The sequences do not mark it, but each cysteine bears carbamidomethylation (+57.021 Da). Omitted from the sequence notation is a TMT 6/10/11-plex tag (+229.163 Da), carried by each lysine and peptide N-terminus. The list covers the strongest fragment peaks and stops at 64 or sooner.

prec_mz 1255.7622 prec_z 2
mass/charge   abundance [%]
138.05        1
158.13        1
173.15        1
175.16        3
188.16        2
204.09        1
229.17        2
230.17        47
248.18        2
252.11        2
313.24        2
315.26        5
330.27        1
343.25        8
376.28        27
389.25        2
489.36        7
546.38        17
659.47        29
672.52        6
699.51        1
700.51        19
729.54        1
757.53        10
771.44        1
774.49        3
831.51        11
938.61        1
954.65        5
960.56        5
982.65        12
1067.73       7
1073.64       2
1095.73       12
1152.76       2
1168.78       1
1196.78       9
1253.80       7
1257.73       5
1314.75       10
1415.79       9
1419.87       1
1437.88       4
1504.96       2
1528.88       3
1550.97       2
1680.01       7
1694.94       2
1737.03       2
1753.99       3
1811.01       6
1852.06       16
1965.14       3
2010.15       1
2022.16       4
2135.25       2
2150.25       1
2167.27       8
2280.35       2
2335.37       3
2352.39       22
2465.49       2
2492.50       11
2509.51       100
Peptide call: LKGPQITGPSLEGDLGLK
Confidence: 0.99
Also possible: -
Calculated mass: 2509.5088 Da; Bonds covered: 15 of 17; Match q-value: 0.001; Protein: Neuroblast differentiation-associated protein AHNAK (AHNAK, Q09666); Precursor neutral mass: 2509.510 Da
Labelled peaks:
cleaved tag	230.17
a1	315.26
b1	343.25
y1	376.28
y2	489.36
y3	546.38
y4	659.47
a2	672.52
b2	700.51
a3	729.54
b3	757.53
y5	774.49
y6	831.51
a5	954.65
y7	960.56
b5	982.65
a6	1067.73
y8	1073.64
b6	1095.73
a7	1168.78
b7	1196.78
b8	1253.80
y10	1257.73
y11	1314.75
y12	1415.79
b10-18	1419.87
b10	1437.88
y13	1528.88
b11	1550.97
b12	1680.01
b13	1737.03
y15	1753.99
y16	1811.01
b14	1852.06
b15	1965.14
b16	2022.16
b17	2135.25
y17-18	2150.25

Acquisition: The sample derives from Homo sapiens. The protease here was trypsin. The spectra were recorded on Q Exactive HF-X. Note that fragments of known charge are reported as if singly charged.